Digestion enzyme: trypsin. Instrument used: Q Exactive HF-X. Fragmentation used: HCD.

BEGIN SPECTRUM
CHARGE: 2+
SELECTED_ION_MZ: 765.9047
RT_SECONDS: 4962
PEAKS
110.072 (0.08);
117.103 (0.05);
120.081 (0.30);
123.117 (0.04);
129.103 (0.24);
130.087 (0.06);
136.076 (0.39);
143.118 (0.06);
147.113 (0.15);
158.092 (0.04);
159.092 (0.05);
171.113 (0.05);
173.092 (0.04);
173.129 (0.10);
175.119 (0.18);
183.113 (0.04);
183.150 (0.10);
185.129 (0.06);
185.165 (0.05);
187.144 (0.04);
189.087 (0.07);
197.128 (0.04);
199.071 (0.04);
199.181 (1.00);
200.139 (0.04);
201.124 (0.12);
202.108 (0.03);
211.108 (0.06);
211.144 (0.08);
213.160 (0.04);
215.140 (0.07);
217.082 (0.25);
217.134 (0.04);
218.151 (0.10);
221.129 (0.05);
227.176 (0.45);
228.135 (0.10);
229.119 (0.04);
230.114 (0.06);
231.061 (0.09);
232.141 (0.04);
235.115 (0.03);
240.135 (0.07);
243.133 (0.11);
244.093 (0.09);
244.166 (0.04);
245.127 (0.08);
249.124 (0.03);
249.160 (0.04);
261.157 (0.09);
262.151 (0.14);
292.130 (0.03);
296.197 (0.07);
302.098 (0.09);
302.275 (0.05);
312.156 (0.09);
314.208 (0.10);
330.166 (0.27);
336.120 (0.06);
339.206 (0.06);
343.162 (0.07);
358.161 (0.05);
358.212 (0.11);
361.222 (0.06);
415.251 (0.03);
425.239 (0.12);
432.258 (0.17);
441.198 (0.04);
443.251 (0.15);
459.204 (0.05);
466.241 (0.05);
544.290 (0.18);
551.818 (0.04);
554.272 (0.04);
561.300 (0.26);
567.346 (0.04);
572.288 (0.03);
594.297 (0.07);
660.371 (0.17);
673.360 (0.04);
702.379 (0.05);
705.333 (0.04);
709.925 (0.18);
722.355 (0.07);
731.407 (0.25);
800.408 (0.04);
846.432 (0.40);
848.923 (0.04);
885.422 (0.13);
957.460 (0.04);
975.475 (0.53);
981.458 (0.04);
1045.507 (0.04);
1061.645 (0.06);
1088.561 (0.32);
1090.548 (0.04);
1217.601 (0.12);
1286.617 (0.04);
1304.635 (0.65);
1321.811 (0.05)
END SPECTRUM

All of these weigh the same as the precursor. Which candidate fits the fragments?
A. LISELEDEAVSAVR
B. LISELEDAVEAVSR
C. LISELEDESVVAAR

Candidate B: LISELEDAVEAVSR. Totals of matched b and y ions: 12 for A, 16 for B and 11 for C.

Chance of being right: 0.99
Assignments: 143.118 AV-CO internal; 158.092 y(1)-NH3; 171.113 AV internal; 173.129 IS-CO internal; 175.119 y(1); 183.113 IS-H2O internal; 189.087 SE-CO internal; 199.071 SE-H2O internal; 199.181 a(2); 201.124 IS internal; 211.108 VE-H2O internal; 215.140 EL-CO internal; 217.082 SE internal; 227.176 b(2); 229.119 VE internal; 243.133 EL internal; 245.127 y(2)-NH3; 262.151 y(2); 296.197 b(3)-H2O; 312.156 ISE-H2O internal; 314.208 b(3); 330.166 ISE internal; 358.161 LED internal; 361.222 y(3); 425.239 b(4)-H2O; 432.258 y(4); 443.251 b(4); 561.300 y(5); 660.371 y(6); 731.407 y(7); 800.408 b(7); 846.432 y(8); 957.460 y(9)-H2O; 975.475 y(9); 1088.561 y(10); 1217.601 y(11); 1286.617 y(12)-H2O; 1304.635 y(12)